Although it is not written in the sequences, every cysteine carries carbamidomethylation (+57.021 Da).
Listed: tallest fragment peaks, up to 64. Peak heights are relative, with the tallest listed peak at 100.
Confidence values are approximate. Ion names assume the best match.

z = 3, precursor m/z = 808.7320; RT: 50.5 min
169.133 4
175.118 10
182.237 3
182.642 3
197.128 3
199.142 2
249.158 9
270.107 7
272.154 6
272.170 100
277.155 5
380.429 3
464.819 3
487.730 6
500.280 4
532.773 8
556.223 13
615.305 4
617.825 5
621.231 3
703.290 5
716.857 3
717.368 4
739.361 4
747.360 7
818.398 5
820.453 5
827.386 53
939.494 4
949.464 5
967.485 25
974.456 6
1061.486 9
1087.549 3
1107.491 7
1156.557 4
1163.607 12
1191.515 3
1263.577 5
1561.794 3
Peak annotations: 169.133 (int PV-CO) | 175.118 (y1) | 197.128 (int PV) | 249.158 (a2) | 272.170 (y2) | 277.155 (b2) | 487.730 (y8^2+) | 500.280 (y4) | 532.773 (b8^2+) | 556.223 (int PDDLD) | 615.305 (y5) | 617.825 (b10^2+) | 716.857 (b12-H2O^2+) | 827.386 (y7) | 939.494 (a7) | 967.485 (b7) | 974.456 (y8) | 1061.486 (y9) | 1163.607 (b9)
Possible identities:
- IYYERIEPVAESFPDDLDPR	99%
Modified residues: none; Formula: C110H162N26O36; Intensity explained: 76%; Bond coverage: 12 of 19; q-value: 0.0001; Protein match: UPF0409 lipoprotein (MSMEI_5270, I7FS93); Organism: Mycolicibacterium smegmatis; Precursor neutral mass: 2423.174 Da

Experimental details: Origin (species): Mycolicibacterium smegmatis. Sample conditions: material: cells; genotype: ApeB-FLAG; treatment: anhydrotetracycline induction; dose: 10 ng/mL anhydrotetracycline; time: stationary phase (24 h); medium: Middlebrook 7H9 with 0.2% glycerol and 0.05% Tween 80; extract: anti-FLAG immunoprecipitation eluate. Proteins were subjected to digestion with trypsin. MS2 spectra: HCD, acquired on Orbitrap Fusion Lumos.